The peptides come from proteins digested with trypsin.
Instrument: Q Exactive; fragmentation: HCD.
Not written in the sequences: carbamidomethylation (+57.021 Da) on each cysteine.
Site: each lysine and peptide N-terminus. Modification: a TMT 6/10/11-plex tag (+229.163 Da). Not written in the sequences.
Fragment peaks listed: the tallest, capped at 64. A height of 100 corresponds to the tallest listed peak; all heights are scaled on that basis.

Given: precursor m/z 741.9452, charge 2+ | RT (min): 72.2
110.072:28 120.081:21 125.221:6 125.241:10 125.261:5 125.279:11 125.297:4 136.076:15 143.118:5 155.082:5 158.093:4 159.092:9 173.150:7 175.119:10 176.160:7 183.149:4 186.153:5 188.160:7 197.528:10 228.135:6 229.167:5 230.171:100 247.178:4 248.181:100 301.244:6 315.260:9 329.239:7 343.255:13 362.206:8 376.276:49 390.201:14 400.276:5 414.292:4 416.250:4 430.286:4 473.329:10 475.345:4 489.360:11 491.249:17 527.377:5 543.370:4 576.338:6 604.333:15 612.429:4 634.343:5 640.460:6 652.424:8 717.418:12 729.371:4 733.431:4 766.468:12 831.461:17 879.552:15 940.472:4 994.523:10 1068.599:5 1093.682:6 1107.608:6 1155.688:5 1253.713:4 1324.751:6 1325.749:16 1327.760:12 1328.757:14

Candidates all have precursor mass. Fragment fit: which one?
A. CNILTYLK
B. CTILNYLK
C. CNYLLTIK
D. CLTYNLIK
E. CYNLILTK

Which one? B, CTILNYLK. A count of matched b and y ions gives 8 for A, 13 for B, 6 for C, 8 for D and 4 for E.

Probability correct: 99%
Fragment annotation: y1 376.276, y2 489.360, y3 652.424, y4 766.468, y5 879.552, y7 1093.682, b1 390.201, b2 491.249, b3 604.333, b4 717.418, b5 831.461, b6 994.523, b7 1107.608, a1 362.206, a3 576.338, precursor-NH3²⁺ 733.431, imm Y 136.076, intact tag 230.171